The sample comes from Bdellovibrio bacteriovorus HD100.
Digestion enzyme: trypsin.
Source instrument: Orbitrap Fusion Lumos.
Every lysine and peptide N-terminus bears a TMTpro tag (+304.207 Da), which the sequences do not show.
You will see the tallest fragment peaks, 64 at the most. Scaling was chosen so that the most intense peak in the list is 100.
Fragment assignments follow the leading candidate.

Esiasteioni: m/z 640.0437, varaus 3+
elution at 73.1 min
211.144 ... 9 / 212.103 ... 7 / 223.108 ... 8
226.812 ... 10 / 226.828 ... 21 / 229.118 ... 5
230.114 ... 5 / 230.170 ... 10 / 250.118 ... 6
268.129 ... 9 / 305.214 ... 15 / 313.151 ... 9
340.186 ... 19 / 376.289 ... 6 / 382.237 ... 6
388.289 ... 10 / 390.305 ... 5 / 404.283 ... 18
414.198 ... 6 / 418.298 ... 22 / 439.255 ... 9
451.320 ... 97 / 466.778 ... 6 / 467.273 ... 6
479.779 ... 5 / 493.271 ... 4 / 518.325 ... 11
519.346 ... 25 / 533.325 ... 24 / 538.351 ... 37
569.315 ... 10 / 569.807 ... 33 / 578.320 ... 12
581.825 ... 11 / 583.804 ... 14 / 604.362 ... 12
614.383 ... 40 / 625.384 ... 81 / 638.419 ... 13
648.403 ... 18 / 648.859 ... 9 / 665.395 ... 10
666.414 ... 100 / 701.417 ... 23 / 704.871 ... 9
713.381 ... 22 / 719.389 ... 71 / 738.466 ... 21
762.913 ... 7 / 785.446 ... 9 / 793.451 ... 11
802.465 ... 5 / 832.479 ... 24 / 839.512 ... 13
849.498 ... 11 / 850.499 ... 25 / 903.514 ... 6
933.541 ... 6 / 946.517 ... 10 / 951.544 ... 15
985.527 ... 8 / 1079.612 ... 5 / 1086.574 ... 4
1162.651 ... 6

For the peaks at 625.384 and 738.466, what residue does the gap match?
The two peaks differ by 113.082; this matches leucine or isoleucine (L/I), residue mass 113.084.

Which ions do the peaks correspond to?
int(TQ-H2O) at 212.103, int(TQ) at 230.114, intact tag at 305.214, a1 at 390.305, int(PSTQ) at 414.198, b1 at 418.298, y1 at 451.320, b2 at 519.346, y2 at 538.351, y3 at 625.384, a3 at 638.419, b3-H2O at 648.403, b3 at 666.414, y4 at 738.466, y5 at 839.512, b5 at 850.499, b6-H2O at 933.541, b6 at 951.544, b7 at 1079.612, b8-H2O at 1162.651

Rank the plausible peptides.
ITFPSTQTLSSK - confident

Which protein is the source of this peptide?
Uncharacterized protein (Bd2644, Q6MJX2), residues 31 to 42.

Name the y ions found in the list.
y1, y2, y3, y4 and y5.

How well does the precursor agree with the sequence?
The theoretical value, m/z 640.0429, yields a relative error of +1.3 ppm.

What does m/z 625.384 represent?
The peak at m/z 625.384 comes from y3, that is, the last 3 residues (SSK), charge 1+.